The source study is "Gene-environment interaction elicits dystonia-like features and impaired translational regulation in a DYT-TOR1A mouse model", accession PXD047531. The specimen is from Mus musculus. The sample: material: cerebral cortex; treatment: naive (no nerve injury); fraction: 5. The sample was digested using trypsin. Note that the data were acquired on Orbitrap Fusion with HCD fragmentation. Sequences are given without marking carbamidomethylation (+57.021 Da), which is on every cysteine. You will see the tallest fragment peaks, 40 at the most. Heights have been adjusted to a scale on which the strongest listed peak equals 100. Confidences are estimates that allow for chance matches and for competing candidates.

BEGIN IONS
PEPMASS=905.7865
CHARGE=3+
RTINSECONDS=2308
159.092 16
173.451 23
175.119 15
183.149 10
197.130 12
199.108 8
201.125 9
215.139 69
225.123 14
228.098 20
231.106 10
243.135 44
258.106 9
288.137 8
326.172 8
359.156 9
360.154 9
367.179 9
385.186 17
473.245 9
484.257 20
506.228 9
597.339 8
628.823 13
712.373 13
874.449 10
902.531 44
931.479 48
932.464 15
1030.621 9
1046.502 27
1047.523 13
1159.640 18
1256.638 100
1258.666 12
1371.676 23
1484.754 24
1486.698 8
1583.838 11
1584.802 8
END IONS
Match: [Acetyl]-TVFTEQPTWVIDPIDGTTNFVHR
Confidence: 40%
Runners-up: other, 60%
Observed mass: 2714.338 Da
Interpreted peaks:
175.119: y1
874.449: y7
931.479: y8
1046.502: y9
1256.638: y11
628.823: y11^2
1371.676: y12
1484.754: y13
1583.838: y14
243.135: b2
225.123: b2-18
473.245: b4-18
215.139: a2
199.108: int(PT)
258.106: int(EQ)
288.137: int(TW)
326.172: int(IDP)
359.156: int(TEQ)
367.179: int(PTW-18)
385.186: int(PTW)
484.257: int(PTWV)
506.228: int(FTEQ)
597.339: int(PTWVI)
159.092: imm W